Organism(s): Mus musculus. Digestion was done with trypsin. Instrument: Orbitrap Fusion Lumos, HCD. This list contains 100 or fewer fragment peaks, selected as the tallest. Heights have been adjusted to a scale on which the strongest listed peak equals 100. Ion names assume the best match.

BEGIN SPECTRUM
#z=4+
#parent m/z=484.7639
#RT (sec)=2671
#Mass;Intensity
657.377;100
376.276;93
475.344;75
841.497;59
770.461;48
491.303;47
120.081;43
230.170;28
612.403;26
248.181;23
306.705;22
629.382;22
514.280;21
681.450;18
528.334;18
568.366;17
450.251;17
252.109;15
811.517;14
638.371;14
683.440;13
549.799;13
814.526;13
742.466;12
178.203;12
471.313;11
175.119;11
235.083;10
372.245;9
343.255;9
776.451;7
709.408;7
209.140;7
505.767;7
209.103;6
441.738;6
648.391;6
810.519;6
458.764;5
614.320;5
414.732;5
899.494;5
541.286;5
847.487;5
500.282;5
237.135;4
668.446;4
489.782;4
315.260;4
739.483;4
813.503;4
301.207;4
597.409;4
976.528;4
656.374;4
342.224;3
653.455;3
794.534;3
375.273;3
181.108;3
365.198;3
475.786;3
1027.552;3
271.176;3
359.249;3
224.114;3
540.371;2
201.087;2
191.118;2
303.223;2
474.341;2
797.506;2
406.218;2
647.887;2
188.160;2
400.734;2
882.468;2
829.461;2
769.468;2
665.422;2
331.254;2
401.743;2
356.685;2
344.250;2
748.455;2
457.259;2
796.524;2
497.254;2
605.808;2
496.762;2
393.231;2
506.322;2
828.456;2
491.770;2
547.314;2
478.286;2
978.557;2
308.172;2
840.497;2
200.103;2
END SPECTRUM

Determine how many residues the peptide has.
Length: 13 residues.

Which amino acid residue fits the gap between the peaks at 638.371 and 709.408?
The gap is 71.037, which matches alanine (A), residue mass 71.037.

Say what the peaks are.
  120.081 imm. F
  230.170 cleaved tag
  356.685 b4-NH3²⁺
  359.249 y1-NH3
  365.198 b4²⁺
  376.276 y1
  406.218 b5-NH3²⁺
  414.732 b5²⁺
  441.738 b6-NH3²⁺
  450.251 b6²⁺
  491.303 y2
  505.767 b7-NH3²⁺
  514.280 b7²⁺
  541.286 b8-NH3²⁺
  549.799 b8²⁺
  605.808 b9-NH3²⁺
  614.320 b9²⁺
  638.371 y3
  709.408 y4
  828.456 b5
  882.468 b6-NH3
  899.494 b6
  1027.552 b7

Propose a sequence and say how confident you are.
[+229.1629]-NHFTVAQAEAFDK[+229.1629]
Match confidence: very high
Probable second peptide in the scan: [+229.1629]-LQGEIAHVK[+229.1629], 3+, precursor 484.97. Ions: b2 471.313, y2 475.344, b3 528.334, y3 612.403, b4 657.377, y4 683.440, b5 770.461, y5 796.524, b6 841.497, b7 978.557